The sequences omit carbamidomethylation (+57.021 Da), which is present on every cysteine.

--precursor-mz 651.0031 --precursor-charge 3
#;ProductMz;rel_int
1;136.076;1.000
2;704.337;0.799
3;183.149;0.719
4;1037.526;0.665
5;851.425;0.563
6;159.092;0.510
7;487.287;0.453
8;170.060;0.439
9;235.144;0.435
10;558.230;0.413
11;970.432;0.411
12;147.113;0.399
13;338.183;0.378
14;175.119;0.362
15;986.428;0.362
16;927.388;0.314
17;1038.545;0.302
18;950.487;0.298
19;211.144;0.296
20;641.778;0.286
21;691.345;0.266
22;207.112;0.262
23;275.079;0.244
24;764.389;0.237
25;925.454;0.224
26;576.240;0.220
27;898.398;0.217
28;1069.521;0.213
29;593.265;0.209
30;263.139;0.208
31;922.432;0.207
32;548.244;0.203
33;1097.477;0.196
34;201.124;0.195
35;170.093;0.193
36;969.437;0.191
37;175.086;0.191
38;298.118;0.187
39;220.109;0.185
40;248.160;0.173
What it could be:
1) HDTSLKPISVSYNPATAK plus a sodium ion in place of a proton (+21.982 Da), site not determined 90%
Protein match: Carbonic anhydrase 1 (CA1, P00915) | Taxon: Homo sapiens | Observed mass: 1949.987 Da
Labelled peaks: 136.076 -> immonium Y; 147.113 -> y1; 183.149 -> internal PI-CO; 201.124 -> y2-NH3; 211.144 -> internal PI; 235.144 -> y5-H2O^2; 275.079 -> b2; 487.287 -> y5; 548.244 -> a5; 558.230 -> b5-H2O; 576.240 -> b5; 704.337 -> b6; 764.389 -> y7; 851.425 -> y8; 950.487 -> y9; 1037.526 -> y10

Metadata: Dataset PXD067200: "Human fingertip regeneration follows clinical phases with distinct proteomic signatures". The analysed material came from Homo sapiens. Sample details: material: wound fluid; clinical group: fingertip amputation wound; treatment: silicone finger cap. Proteins were cut into peptides with trypsin. MS used: Q Exactive HF.